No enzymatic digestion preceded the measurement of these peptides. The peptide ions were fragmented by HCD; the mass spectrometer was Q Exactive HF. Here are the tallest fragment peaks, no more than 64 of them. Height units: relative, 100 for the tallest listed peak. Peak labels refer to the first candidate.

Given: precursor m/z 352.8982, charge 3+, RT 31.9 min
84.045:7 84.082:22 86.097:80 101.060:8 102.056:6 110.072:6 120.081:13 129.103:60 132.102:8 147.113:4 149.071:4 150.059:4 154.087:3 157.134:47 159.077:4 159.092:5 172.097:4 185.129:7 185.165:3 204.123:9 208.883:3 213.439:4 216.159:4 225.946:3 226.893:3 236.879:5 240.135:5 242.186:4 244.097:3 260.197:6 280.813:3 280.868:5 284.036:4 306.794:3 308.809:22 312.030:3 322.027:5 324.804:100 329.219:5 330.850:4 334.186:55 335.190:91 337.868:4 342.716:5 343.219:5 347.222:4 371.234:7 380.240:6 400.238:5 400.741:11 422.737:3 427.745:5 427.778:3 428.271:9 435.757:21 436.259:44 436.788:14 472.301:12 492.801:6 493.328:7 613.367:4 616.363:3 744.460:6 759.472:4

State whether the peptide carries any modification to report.
Negative.

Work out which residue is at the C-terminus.
Leucine or isoleucine [L/I].

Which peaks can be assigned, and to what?
84.05	immonium E-H2O
84.08	immonium K-NH3
86.10	immonium L/I
102.06	immonium E
132.10	y1+
157.13	a2+
185.13	b2+
242.19	y2-H2O+
260.20	y2+
329.22	y8+++
347.22	precursor-NH3+++
371.23	y3-H2O+
427.78	y7-H2O++
428.27	y7-NH3++
436.79	y7++
493.33	y8++
616.36	y5+
744.46	y6+

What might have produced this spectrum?
1. ALKKNLEKI (99%)